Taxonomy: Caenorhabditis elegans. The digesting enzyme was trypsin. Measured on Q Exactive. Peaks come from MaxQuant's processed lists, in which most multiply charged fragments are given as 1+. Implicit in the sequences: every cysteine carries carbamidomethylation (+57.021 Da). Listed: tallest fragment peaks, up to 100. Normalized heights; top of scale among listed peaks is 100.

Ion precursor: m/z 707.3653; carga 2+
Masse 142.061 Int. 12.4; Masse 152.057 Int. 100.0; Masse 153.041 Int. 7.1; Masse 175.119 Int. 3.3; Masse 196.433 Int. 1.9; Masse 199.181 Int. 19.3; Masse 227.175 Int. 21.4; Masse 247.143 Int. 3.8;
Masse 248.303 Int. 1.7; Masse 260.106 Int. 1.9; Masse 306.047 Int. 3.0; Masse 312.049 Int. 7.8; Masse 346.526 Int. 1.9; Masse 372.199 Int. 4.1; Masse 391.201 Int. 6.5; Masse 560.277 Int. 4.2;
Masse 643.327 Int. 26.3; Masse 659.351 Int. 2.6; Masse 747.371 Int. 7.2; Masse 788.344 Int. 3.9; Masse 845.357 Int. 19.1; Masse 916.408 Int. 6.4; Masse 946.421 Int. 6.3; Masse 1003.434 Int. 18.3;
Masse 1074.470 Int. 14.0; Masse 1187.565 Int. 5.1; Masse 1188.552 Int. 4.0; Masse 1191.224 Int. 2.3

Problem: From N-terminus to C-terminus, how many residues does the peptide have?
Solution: The peptide is 13 residues long.

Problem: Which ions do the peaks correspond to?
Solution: 175.119 = y1 +R, 788.344 = y6, 845.357 = y7 +G, 916.408 = y8 +A, 1003.434 = y9 +S, 1074.470 = y10 +A, 1187.565 = y11 +I, 227.175 = b2 +II, 199.181 = a2

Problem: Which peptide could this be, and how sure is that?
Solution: IIIASAGPEEEER
Estimated confidence: 99%

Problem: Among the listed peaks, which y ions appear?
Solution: y1, y6, y7, y8, y9, y10 and y11.

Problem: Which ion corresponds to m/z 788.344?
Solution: m/z 788.344 represents y6, namely the last 6 residues (PEEEER), charge 1+.

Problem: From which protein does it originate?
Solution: Putative neurobeachin homolog (sel-2, Q19317), residues 762 to 774.

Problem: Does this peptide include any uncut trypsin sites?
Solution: None present.